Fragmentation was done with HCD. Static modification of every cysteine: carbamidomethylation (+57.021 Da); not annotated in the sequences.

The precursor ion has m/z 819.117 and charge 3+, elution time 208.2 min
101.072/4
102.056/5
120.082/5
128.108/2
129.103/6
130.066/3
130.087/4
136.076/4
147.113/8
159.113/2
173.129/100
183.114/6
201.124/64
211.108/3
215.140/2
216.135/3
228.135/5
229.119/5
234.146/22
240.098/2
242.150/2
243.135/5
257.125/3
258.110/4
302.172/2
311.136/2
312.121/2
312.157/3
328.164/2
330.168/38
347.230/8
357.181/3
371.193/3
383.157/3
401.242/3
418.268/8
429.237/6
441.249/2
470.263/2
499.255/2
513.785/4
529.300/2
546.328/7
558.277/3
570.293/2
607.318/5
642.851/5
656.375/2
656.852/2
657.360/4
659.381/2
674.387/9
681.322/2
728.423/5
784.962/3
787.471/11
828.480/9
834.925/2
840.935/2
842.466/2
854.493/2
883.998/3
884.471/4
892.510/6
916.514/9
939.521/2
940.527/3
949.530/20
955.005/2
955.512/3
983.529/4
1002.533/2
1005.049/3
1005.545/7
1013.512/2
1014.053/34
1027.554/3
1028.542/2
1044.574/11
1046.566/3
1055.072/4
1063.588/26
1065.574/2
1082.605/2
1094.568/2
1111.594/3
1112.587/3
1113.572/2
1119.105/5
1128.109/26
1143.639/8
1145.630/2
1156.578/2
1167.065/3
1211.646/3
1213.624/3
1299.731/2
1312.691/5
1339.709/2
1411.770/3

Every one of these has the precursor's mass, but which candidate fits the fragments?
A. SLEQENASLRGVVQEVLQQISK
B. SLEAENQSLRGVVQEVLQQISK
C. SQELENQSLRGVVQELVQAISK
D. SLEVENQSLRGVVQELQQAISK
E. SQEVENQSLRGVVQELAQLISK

SLEVENQSLRGVVQELQQAISK (D). The b and y ions that match come to 9 for A, 9 for B, 7 for C, 30 for D and 4 for E.

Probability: 0.99
Annotated peaks:
ion	m/z
imm. Q	101.072
imm. E	102.056
y1-H2O	129.103
y1-NH3	130.087
y1	147.113
a2	173.129
b2-H2O	183.114
b2	201.124
internal-EV-H2O	211.108
internal-LE-CO	215.140
y2-H2O	216.135
internal-VQ	228.135
internal-EV	229.119
y2	234.146
internal-QE-H2O	240.098
internal-LQ	242.150
internal-LE	243.135
internal-QQ	257.125
internal-QE	258.110
a3	302.172
b3-H2O	312.157
internal-QQA	328.164
b3	330.168
y3	347.230
internal-VQE	357.181
internal-QEL	371.193
y4-NH3	401.242
y4	418.268
b4	429.237
internal-LQQA	441.249
internal-VQEL	470.263
internal-QELQ	499.255
y9-H2O++	513.785
y5-NH3	529.300
y5	546.328
b5	558.277
b10-NH3++	570.293
b11++	607.318
y6-H2O	656.375
b12++	656.852
y6-NH3	657.360
y6	674.387
y13++	728.423
y14++	784.962
y7	787.471
y15++	828.480
y16-NH3++	883.998
y16++	892.510
y8	916.514
y17-H2O++	940.527
y17++	949.530
b17++	955.512
y18-H2O++	1005.049
y18-NH3++	1005.545
y18++	1014.053
y9-NH3	1027.554
y9	1044.574
y19-NH3++	1055.072
y19++	1063.588
b20++	1111.594
y20-H2O++	1119.105
y20++	1128.109
y10	1143.639
b11	1213.624
y12	1299.731
b12	1312.691
b13	1411.770